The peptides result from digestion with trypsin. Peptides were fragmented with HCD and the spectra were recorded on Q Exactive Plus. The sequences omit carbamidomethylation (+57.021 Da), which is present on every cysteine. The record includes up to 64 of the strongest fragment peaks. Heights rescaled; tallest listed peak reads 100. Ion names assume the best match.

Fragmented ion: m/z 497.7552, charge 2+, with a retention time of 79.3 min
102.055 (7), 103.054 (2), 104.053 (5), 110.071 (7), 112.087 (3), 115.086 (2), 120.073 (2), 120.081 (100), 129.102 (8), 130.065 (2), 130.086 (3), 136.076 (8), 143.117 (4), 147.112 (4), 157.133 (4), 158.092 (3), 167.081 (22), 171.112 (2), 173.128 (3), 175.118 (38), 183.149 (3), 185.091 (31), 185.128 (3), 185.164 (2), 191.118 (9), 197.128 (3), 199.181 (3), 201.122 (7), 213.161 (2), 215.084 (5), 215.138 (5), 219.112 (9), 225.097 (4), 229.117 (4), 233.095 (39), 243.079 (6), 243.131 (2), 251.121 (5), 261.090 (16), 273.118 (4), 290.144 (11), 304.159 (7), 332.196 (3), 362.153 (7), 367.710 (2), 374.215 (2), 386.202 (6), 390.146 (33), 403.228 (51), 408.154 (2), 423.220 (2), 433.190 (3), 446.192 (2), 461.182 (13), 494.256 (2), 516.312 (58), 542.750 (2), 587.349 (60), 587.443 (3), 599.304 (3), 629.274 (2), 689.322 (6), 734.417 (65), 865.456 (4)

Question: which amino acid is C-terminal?
R, arginine.

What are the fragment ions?
y1 +R 175.12
y2 +D 290.14
y3 +L 403.23
y4 +I 516.31
y5 +A 587.35
y6 +F 734.42
y6 2+ 367.71
y7 +M 865.46
b2 +EM 261.09
b3 +F 408.15
y1-NH3 158.09
y2-NH3 273.12
y3-NH3 386.20
b2-H2O 243.08
b3-H2O 390.15
b4-H2O 461.18
a1 102.06
a2 233.10
AI-CO internal 157.13
AI internal 185.13
FA-CO internal 191.12
LD-CO internal 201.12
FA internal 219.11
LD internal 229.12
FAI internal 332.20
Imm-M 104.05
Imm-R-NH3 112.09
Imm-F 120.08

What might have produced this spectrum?
EMFAILDR
Probability correct: 99%

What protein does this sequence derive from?
R3H domain-containing protein (Mp_7g14380, A0AAF6BZI6), residues 756 to 763.

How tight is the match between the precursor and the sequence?
The error is +0.5 ppm, given a calculated m/z of 497.7550.